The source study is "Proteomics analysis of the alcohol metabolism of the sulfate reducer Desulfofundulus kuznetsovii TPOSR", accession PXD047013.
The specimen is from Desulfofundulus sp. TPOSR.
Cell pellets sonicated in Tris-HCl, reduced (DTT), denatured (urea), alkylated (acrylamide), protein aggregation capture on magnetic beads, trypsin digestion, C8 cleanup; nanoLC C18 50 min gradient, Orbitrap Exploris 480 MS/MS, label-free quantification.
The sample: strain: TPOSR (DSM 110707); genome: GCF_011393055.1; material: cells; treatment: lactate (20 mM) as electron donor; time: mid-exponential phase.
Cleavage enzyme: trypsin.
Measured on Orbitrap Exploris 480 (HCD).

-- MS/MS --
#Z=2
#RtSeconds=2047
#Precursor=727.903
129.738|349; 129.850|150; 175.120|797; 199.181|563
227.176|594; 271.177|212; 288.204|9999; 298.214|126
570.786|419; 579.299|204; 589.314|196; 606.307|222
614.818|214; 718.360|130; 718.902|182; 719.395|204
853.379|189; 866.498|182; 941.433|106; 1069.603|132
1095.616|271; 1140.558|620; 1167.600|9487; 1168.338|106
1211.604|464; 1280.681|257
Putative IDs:
1) IIAPWREWDIR (99%)
Molecular formula: C69H103N19O16 | Intensity explained: 95% | Cleavages seen: 6 of 10 | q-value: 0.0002 | Source protein: Argininosuccinate synthase (argG, A0A6N7IP66) | Residues: 139-149
Annotated peaks: 175.120 y1, 199.181 a2, 227.176 b2, 271.177 y2-NH3, 288.204 y2, 298.214 b3, 570.786 y8-NH3 2+, 579.299 y8 2+, 589.314 y4, 606.307 y9-NH3 2+, 614.818 y9 2+, 718.360 y5, 718.902 precursor-H2O 2+, 719.395 precursor-NH3 2+, 866.498 b7, 1140.558 y8-NH3, 1167.600 b9, 1211.604 y9-NH3, 1280.681 b10